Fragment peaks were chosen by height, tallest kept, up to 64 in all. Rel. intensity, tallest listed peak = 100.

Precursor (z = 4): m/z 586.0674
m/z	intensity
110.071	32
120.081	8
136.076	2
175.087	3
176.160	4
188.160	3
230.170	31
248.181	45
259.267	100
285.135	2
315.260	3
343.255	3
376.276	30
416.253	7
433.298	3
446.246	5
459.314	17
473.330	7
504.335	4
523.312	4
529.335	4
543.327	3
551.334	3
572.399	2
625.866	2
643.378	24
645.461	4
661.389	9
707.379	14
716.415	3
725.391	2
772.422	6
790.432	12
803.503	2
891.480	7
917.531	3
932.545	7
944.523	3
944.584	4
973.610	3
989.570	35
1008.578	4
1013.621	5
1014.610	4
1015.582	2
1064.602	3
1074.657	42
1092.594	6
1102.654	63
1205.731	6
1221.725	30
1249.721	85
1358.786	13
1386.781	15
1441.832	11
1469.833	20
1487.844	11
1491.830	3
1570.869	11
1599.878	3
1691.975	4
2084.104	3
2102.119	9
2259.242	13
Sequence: [TMT6plex]-TDK[TMT6plex]EGIFHTEW[Oxidation]M[Oxidation]K[TMT6plex]
How sure: 0.90
Modifications: a TMT 6/10/11-plex tag on the N-terminus, a TMT 6/10/11-plex tag on K3, oxidation on W11, oxidation on M12 and a TMT 6/10/11-plex tag on K13 | Calculated monoisotopic mass: 2340.2393 Da | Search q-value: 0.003 | Protein match: 6-phosphogluconate dehydrogenase, NADP(+)-dependent, decarboxylating (gndA, P80859) | Protein positions: 457-469
Peak labels:
110.071: Imm-H
120.081: Imm-F
230.170: cleaved tag
376.276: y1
446.246: b2
459.314: y2-CH4SO
523.312: y2
661.389: y3-CH4SO
707.379: y3-H2O
725.391: y3
790.432: y4-CH4SO
803.503: b3
891.480: y5-CH4SO
932.545: b4
989.570: b5
1074.657: a6
1102.654: b6
1221.725: a7
1249.721: b7
1358.786: a8
1386.781: b8

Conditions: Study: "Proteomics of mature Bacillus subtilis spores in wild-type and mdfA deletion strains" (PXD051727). The analysed material came from Bacillus subtilis PY79. Sample conditions: strain: PY79; material: mature spores; extract: high pH reversed-phase peptide fraction; fraction: 5. Digestion was done with trypsin. The instrument used was Orbitrap Fusion.